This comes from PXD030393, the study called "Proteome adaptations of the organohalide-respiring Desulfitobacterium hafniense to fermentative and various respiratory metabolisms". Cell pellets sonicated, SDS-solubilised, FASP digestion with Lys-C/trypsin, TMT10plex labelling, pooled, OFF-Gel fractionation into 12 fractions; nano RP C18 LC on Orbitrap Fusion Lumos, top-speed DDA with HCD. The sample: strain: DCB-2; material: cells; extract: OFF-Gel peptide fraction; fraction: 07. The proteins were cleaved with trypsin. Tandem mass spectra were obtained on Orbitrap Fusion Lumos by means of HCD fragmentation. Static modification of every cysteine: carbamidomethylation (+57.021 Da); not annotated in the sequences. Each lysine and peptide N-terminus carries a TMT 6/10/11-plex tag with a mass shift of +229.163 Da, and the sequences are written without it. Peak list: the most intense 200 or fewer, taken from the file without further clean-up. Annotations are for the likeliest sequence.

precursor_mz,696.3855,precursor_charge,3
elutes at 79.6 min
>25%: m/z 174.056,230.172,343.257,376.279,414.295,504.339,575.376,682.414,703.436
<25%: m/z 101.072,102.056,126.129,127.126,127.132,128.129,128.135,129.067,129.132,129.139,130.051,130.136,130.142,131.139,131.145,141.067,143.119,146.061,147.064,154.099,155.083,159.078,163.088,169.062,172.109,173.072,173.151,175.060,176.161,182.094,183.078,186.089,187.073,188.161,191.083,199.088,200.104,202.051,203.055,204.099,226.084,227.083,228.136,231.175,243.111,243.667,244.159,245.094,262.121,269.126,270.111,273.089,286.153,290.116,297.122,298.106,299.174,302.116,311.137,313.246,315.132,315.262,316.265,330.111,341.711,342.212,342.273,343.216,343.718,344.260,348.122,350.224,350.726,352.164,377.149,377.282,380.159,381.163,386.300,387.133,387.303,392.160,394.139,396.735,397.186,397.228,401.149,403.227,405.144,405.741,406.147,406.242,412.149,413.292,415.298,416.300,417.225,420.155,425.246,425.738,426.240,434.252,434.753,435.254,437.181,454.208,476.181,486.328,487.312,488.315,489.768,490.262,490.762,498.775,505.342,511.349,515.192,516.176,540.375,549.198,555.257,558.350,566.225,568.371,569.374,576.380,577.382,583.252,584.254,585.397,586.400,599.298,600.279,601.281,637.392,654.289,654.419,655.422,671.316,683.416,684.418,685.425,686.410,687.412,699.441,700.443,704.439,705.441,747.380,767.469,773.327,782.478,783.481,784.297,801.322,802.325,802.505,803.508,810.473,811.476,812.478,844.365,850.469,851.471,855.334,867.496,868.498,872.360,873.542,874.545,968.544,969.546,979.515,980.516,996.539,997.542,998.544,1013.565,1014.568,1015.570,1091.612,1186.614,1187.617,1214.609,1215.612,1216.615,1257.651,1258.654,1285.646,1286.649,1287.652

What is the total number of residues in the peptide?
The peptide is 15 residues long.

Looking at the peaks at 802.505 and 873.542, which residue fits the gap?
The residue mass of alanine (A) is 71.037, which matches the gap of 71.037.

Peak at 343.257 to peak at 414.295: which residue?
The gap comes to 71.038. The residue that fits is alanine (A), residue mass 71.037.

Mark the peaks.
376.279  y1 +K
504.339  y2 +Q
575.376  y3 +A
703.436  y4 +Q
802.505  y5 +V
873.542  y6 +A
1091.612  y7 +W(+31.99)
343.257  b1 +L
414.295  b2 +A
511.349  b3 +P
568.371  b4 +G
682.414  b5 +N
810.473  b6 +Q
867.496  b7 +G
996.539  b8 +E
1214.609  b9 +W(+31.99)
1285.646  b10 +A
486.328  y2-H2O
487.312  y2-NH3
244.159  y2-NH3²⁺
558.350  y3-NH3
685.425  y4-H2O
686.410  y4-NH3
850.469  b7-NH3
979.515  b8-NH3
315.262  a1
386.300  a2
540.375  a4
654.419  a5
782.478  a6
968.544  a8
1186.614  a9
1257.651  a10
155.083  internal-PG
159.078  internal-GE-CO
169.062  internal-GE-H2O
172.109  internal-QA-CO
186.089  internal-QG
187.073  internal-GE
200.104  internal-QA
228.136  internal-VQ
243.111  internal-NQ
262.121  internal-W(+31.99)A-CO
269.126  internal-PGN
290.116  internal-W(+31.99)A
297.122  internal-QGE-H2O
299.174  internal-AVQ
315.132  internal-QGE
330.111  internal-EW(+31.99)-H2O
348.122  internal-EW(+31.99)
387.133  internal-GEW(+31.99)-H2O
397.186  internal-PGNQ
405.144  internal-GEW(+31.99)
454.208  internal-PGNQG
476.181  internal-GEW(+31.99)A
583.252  internal-PGNQGE
101.072  immonium Q
102.056  immonium E
230.172  intact tag
126.129  tag reporter
127.126  tag reporter
127.132  tag reporter
128.129  tag reporter
128.135  tag reporter
129.132  tag reporter
129.139  tag reporter
130.136  tag reporter
130.142  tag reporter
131.139  tag reporter
131.145  tag reporter
231.175  intact tag isotope
316.265  a1 isotope
344.260  b1 isotope
377.282  y1 isotope
387.303  a2 isotope
406.147  internal-GEW(+31.99) isotope
415.298  b2 isotope
416.300  b2 2nd isotope
488.315  y2-NH3 isotope
505.342  y2 isotope
569.374  b4 isotope
576.380  y3 isotope
577.382  y3 2nd isotope
584.254  internal-PGNQGE isotope
655.422  a5 isotope
683.416  b5 isotope
684.418  b5 2nd isotope
687.412  y4-NH3 isotope
704.439  y4 isotope
705.441  y4 2nd isotope
783.481  a6 isotope
803.508  y5 isotope
811.476  b6 isotope
812.478  b6 2nd isotope
851.471  b7-NH3 isotope
868.498  b7 isotope
874.545  y6 isotope
969.546  a8 isotope
980.516  b8-NH3 isotope
997.542  b8 isotope
998.544  b8 2nd isotope
1187.617  a9 isotope
1215.612  b9 isotope
1216.615  b9 2nd isotope
1258.654  a10 isotope
1286.649  b10 isotope
1287.652  b10 2nd isotope

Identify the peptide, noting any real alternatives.
LAPGNQGEW(+31.99)AVQAQK
Est. probability: 90%
Alternatives: none

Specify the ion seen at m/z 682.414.
Peak at m/z 682.414, assigned b5: the first 5 residues (LAPGN), charge 1+.

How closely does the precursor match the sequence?
Since the calculated m/z is 696.3810, the error works out to +6.4 ppm.